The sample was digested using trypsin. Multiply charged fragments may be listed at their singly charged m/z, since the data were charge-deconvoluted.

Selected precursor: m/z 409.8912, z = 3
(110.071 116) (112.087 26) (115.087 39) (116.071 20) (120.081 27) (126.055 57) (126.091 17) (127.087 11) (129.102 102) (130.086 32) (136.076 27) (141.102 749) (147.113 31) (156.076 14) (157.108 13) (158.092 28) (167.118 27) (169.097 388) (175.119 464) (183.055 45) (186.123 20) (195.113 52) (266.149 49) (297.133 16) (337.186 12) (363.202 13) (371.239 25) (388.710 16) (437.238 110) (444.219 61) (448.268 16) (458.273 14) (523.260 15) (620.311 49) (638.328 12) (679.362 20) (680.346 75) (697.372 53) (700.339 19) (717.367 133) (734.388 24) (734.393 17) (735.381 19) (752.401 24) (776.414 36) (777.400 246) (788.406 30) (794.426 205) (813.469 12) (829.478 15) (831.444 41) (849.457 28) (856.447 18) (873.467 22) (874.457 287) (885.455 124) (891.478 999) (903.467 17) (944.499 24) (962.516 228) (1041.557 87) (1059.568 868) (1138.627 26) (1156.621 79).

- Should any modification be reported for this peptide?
  No, none.

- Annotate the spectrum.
  112.087 immonium R-NH3, 141.102 a(2), 157.108 y(1)-H2O, 158.092 y(1)-NH3, 167.118 PP-CO internal, 169.097 b(2), 175.119 y(1), 195.113 PP internal, 266.149 b(3), 337.186 b(4), 363.202 PPAP internal, 388.710 y(7)-H2O²⁺, 437.238 y(8)-H2O²⁺, 444.219 y(4), 448.268 PPPR internal, 523.260 PRPGD internal, 620.311 PPRPGD internal, 679.362 y(6)-H2O, 680.346 y(6)-NH3, 697.372 y(6), 776.414 y(7)-H2O, 777.400 y(7)-NH3, 794.426 y(7), 873.467 y(8)-H2O, 874.457 y(8)-NH3, 891.478 y(8), 944.499 y(9)-H2O, 962.516 y(9), 1041.557 y(10)-H2O, 1059.568 y(10), 1156.621 y(11)

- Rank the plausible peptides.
  1) APPAPPPRPGDR (confident, 99%)

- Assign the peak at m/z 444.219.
  mz=444.219; ion=y(4); description=the last 4 residues (PGDR), charge 1+

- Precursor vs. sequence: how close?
  The error is -0.2 ppm relative to the theoretical m/z of 409.8913.

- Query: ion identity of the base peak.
  At m/z 891.478 the ion is y(8), which denotes the last 8 residues (PPPRPGDR), charge 1+.